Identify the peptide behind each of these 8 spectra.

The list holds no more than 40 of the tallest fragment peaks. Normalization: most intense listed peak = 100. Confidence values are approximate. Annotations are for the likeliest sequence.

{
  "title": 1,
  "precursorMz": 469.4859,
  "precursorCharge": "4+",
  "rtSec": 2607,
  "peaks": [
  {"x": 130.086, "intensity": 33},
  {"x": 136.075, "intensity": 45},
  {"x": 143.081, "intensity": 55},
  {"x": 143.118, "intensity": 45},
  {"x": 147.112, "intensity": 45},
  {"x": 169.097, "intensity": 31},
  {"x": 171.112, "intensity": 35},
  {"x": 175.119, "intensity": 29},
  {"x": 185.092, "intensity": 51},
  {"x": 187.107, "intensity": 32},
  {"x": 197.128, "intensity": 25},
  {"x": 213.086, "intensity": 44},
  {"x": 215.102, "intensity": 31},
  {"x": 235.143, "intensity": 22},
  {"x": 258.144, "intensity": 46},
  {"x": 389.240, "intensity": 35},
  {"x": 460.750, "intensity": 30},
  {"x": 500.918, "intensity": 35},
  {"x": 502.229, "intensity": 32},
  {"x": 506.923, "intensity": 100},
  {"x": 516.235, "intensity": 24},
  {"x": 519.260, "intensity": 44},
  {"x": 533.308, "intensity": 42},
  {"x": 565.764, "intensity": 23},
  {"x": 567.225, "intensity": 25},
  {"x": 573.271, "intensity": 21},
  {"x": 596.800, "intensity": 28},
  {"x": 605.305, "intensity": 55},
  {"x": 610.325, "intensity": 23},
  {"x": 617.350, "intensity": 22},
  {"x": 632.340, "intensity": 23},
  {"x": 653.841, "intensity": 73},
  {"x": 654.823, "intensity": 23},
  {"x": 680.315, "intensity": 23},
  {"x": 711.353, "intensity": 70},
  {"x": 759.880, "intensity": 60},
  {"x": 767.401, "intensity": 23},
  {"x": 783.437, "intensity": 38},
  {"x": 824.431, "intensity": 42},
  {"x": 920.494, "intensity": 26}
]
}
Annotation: 130.086 [y1-NH3]; 143.081 [b2]; 143.118 [internal-AV-CO]; 147.112 [y1]; 171.112 [internal-AV]; 185.092 [internal-DP-CO]; 187.107 [internal-VD-CO]; 213.086 [internal-DP]; 215.102 [internal-VD]; 258.144 [y2-H2O]; 389.240 [y3]; 460.750 [y8²⁺]; 506.923 [y14³⁺]; 610.325 [y11²⁺]; 653.841 [y12²⁺]; 711.353 [y13²⁺]; 759.880 [y14²⁺]; 783.437 [y7]; 920.494 [y8]
Best match: AAVDPDSGLEHSAHVLEK
Confidence in the match: almost certain, 99%

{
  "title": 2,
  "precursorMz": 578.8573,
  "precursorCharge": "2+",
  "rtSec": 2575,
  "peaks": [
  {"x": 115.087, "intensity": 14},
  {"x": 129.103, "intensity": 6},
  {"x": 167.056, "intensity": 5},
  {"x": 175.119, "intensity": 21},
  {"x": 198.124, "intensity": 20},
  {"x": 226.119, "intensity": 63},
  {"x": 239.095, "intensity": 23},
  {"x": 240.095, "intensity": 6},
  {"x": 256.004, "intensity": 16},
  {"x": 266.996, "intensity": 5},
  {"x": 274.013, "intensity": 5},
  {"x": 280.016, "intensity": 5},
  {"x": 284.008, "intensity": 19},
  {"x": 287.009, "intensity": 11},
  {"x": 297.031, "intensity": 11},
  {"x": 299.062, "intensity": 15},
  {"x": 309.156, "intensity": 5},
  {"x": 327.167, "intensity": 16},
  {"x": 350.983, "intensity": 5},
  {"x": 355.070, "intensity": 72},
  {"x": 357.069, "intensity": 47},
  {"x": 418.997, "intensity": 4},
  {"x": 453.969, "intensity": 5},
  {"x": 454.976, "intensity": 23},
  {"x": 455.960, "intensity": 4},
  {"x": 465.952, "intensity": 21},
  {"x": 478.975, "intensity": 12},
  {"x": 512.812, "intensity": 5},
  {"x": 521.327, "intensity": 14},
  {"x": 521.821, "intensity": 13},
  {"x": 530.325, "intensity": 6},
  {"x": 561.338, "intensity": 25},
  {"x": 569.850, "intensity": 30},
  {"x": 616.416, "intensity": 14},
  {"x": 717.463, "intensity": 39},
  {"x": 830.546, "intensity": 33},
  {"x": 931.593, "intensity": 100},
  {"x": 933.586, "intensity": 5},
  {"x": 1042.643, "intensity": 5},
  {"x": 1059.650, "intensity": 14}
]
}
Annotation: 175.119 [y1]; 198.124 [a2]; 226.119 [b2]; 309.156 [b3-H2O]; 327.167 [b3]; 521.327 [y9-H2O²⁺]; 521.821 [y9-NH3²⁺]; 530.325 [y9²⁺]; 569.850 [parent-H2O²⁺]; 616.416 [y5]; 717.463 [y6]; 830.546 [y7]; 931.593 [y8]; 1059.650 [y9]
Best match: PQTLTTIVKR
Confidence in the match: almost certain, 99%

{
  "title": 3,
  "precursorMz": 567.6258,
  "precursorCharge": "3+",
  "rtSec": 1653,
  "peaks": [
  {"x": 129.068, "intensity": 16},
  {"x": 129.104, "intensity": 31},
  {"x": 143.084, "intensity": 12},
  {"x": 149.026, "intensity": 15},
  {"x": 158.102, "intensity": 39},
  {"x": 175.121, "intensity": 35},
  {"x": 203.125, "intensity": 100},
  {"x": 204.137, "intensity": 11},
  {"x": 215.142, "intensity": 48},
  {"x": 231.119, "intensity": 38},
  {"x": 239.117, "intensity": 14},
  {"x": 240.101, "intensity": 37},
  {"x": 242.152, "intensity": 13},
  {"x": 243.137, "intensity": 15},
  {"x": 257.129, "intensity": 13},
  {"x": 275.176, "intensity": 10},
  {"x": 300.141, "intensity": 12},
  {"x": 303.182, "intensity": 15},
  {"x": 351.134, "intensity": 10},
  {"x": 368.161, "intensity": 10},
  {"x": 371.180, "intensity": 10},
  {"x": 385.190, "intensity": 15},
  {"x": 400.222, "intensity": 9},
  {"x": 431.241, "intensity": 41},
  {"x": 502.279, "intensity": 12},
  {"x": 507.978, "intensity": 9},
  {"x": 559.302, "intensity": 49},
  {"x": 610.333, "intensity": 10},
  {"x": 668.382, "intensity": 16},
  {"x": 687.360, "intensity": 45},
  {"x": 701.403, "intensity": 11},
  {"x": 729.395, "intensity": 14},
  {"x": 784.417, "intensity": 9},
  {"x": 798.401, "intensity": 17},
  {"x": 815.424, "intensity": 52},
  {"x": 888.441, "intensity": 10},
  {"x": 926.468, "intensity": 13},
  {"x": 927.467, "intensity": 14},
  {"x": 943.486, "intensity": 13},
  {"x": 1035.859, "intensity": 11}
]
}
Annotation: 175.121 [y1]; 203.125 [a2]; 231.119 [b2]; 242.152 [internal-LQ]; 257.129 [internal-QQ]; 300.141 [b3-H2O]; 303.182 [y2]; 371.180 [b4-H2O]; 385.190 [internal-QQQ]; 400.222 [internal-SALQ]; 431.241 [y3]; 502.279 [b5]; 559.302 [y4]; 687.360 [y5]; 798.401 [y6-NH3]; 815.424 [y6]; 943.486 [y7]
Best match: MVSALQQQQQQQQR
Confidence in the match: highly likely, 90%

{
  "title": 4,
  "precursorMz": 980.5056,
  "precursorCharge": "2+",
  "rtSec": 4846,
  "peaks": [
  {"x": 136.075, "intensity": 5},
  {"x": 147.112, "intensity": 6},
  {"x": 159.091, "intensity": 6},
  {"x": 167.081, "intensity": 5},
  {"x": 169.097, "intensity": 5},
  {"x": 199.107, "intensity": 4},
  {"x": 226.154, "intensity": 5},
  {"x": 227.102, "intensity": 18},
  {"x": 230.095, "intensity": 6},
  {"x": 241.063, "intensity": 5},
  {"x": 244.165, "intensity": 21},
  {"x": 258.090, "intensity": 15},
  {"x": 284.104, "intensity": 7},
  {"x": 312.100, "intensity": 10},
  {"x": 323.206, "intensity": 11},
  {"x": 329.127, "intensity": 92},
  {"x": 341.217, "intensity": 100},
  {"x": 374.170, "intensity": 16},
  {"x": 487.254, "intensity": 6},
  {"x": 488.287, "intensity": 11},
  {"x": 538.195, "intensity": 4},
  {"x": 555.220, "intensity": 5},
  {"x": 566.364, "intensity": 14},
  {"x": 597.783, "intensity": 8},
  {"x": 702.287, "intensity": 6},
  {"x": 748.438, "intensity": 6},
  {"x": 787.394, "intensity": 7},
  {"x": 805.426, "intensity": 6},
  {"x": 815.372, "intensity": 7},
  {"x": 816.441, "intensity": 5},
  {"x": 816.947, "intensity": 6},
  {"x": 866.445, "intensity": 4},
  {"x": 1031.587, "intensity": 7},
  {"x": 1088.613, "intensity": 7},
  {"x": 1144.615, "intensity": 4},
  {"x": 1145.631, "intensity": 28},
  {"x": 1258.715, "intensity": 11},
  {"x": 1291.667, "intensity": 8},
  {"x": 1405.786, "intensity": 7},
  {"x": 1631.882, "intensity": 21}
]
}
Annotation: 147.112 [y1]; 169.097 [internal-PA]; 199.107 [internal-PE-CO]; 226.154 [y2-H2O]; 227.102 [internal-PE]; 230.095 [a2]; 244.165 [y2]; 258.090 [b2]; 323.206 [y3-H2O]; 329.127 [b3]; 341.217 [y3]; 374.170 [internal-PEF]; 487.254 [internal-PEFL]; 488.287 [y4]; 555.220 [b5]; 702.287 [b6]; 748.438 [y6]; 815.372 [b7]; 816.441 [y15²⁺]; 816.947 [y15²⁺ iso1]; 1031.587 [y9]; 1088.613 [y10]; 1145.631 [y11]; 1258.715 [y12]; 1405.786 [y13]; 1631.882 [y15]
Best match: C[+57.0215]PAPEFLGGPSVFLFPPK
Confidence in the match: almost certain, 99%

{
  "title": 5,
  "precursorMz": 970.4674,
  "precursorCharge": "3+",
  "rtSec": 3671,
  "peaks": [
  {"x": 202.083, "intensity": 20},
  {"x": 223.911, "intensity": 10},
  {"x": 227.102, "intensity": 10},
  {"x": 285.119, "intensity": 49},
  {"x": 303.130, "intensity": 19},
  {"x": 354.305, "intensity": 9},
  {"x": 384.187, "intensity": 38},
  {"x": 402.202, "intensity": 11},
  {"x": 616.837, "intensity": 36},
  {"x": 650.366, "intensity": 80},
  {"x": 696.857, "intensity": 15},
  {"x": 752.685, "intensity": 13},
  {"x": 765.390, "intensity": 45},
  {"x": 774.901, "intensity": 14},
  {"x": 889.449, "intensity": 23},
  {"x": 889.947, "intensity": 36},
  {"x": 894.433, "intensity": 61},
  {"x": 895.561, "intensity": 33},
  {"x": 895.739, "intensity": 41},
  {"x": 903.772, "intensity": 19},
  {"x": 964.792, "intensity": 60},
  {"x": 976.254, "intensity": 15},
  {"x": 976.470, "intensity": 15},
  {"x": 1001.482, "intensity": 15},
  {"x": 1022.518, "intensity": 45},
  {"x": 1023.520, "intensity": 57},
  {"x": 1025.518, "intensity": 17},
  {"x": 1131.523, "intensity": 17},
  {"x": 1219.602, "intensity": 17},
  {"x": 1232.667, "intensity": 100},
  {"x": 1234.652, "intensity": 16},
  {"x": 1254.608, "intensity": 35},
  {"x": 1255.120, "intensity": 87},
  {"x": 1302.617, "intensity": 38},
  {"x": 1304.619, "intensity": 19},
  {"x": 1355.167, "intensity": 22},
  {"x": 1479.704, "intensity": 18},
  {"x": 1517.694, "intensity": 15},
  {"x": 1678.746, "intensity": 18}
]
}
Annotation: 202.083 [b2]; 285.119 [b3-H2O]; 303.130 [b3]; 384.187 [b4-H2O]; 402.202 [b4]; 616.837 [y10²⁺]; 650.366 [y5]; 696.857 [y11²⁺]; 765.390 [y6]; 889.449 [y15²⁺]; 889.947 [y15²⁺ iso1]; 894.433 [y7]; 964.792 [parent-NH3³⁺]; 1022.518 [y8]; 1023.520 [y8 iso1]; 1232.667 [y10]; 1254.608 [y21²⁺]; 1255.120 [y21²⁺ iso1]; 1302.617 [b12]; 1479.704 [y12]; 1517.694 [b14]
Best match: NSTVAC[+57.0215]IDRN[+0.9840]GLQSC[+57.0215]PIKEDSFLQR
Confidence in the match: almost certain, 98%

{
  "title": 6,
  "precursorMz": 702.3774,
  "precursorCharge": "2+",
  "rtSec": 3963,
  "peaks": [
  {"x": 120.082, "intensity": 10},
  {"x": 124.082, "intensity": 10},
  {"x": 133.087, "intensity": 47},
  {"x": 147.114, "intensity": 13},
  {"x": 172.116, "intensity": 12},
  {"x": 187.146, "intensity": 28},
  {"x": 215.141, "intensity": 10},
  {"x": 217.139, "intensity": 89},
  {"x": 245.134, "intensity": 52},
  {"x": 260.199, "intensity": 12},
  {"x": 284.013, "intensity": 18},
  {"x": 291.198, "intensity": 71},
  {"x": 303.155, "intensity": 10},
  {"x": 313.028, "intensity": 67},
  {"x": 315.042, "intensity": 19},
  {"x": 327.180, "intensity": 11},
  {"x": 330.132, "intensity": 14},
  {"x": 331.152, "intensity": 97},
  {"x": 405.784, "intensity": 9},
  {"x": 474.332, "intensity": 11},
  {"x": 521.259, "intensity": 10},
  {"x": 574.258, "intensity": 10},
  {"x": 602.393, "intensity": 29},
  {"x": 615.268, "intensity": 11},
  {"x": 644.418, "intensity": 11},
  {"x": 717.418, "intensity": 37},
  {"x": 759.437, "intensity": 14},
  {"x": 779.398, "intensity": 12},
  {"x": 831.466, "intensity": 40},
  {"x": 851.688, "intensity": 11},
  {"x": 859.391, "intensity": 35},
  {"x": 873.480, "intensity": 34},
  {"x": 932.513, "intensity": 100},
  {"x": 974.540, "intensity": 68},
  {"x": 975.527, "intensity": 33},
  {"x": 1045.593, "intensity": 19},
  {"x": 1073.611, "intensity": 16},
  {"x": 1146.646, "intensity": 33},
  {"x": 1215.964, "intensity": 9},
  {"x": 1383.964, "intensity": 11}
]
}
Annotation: 147.114 [y1]; 260.199 [y2]; 474.332 [y4]; 602.393 [y6]; 717.418 [y7]; 831.466 [y8]; 859.391 [b8]; 932.513 [y9]; 1045.593 [y10]; 1146.646 [y11]
Best match: [+43.0058]-DVTITNDGATILK
Confidence in the match: almost certain, 99%

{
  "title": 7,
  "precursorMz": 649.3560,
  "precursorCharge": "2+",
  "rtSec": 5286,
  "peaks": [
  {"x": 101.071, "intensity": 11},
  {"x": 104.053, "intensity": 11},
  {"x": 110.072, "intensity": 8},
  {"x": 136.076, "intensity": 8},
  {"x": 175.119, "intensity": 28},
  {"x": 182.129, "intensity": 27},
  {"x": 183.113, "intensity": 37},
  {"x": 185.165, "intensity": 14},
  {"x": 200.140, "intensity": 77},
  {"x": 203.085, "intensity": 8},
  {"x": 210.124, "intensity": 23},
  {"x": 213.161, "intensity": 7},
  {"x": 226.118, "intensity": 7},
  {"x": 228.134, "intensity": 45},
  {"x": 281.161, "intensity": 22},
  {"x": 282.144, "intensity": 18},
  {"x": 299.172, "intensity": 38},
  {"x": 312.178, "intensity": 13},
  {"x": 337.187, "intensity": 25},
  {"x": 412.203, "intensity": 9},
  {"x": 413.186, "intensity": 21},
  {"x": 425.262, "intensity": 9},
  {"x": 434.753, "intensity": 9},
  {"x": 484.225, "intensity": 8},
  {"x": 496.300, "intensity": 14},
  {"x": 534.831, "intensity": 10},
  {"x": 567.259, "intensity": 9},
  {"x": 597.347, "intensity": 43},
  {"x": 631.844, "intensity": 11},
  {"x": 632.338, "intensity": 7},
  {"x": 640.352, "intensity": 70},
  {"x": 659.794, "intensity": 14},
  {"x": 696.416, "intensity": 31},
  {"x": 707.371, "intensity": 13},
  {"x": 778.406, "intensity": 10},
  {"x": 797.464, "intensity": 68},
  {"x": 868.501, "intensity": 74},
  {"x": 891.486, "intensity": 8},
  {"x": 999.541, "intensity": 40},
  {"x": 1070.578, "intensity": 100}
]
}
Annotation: 101.071 [a1]; 104.053 [imm M]; 110.072 [imm H]; 175.119 [y1]; 200.140 [a2]; 203.085 [internal-AM]; 210.124 [b2-H2O]; 228.134 [b2]; 281.161 [b3-H2O]; 282.144 [b3-NH3]; 299.172 [b3]; 312.178 [y2]; 412.203 [b4-H2O]; 413.186 [b4-NH3]; 425.262 [y3]; 434.753 [y8²⁺]; 484.225 [b5-NH3]; 496.300 [y4]; 597.347 [y5]; 640.352 [parent-H2O²⁺]; 696.416 [y6]; 797.464 [y7]; 868.501 [y8]; 999.541 [y9]; 1070.578 [y10]
Best match: QVAMATVTALHR
Confidence in the match: almost certain, 99%

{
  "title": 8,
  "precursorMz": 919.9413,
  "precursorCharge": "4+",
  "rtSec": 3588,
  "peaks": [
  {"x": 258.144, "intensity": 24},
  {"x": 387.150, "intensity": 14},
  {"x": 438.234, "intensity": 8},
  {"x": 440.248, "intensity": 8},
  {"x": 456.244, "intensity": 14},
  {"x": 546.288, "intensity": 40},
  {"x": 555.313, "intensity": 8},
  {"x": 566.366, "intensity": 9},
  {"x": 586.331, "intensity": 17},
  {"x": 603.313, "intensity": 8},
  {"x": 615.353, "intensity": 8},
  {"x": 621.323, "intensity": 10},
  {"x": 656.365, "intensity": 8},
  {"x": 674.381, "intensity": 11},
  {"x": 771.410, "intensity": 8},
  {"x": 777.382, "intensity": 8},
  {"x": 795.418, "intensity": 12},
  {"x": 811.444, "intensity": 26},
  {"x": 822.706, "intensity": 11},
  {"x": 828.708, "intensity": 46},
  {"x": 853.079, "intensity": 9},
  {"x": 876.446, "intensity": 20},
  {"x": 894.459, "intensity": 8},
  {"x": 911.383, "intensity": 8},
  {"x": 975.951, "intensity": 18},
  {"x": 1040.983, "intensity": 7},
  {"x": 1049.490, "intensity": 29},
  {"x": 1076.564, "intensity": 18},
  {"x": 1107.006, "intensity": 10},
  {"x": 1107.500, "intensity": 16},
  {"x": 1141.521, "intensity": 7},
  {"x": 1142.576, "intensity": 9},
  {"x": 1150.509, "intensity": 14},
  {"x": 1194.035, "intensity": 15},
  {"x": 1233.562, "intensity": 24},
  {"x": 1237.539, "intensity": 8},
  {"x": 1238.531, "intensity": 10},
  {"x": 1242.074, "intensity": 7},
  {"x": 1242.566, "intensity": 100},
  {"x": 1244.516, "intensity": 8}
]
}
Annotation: 258.144 [b3]; 387.150 [internal-PSSN[+0.9840]]; 546.288 [y5]; 603.313 [b6-H2O]; 621.323 [b6]; 656.365 [y6-H2O]; 674.381 [y6]; 777.382 [b8-H2O]; 811.444 [y7]; 828.708 [y22³⁺]; 876.446 [b9-H2O]; 894.459 [b9]; 975.951 [y17²⁺]; 1040.983 [y18-NH3²⁺]; 1049.490 [y18²⁺]; 1076.564 [b11-H2O]; 1107.006 [y19²⁺]; 1107.500 [y19²⁺ iso1]; 1141.521 [y20-H2O²⁺]; 1150.509 [y20²⁺]; 1194.035 [y21²⁺]; 1233.562 [y22-H2O²⁺]; 1242.566 [y22²⁺]
Best match: SGLYSLSSVVTVPSSN[+0.9840]FGTQTYTC[+57.0215]NVDHKPSNTK
Confidence in the match: highly likely, 90%

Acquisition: The biological material was derived from Homo sapiens. Fragmentation: HCD.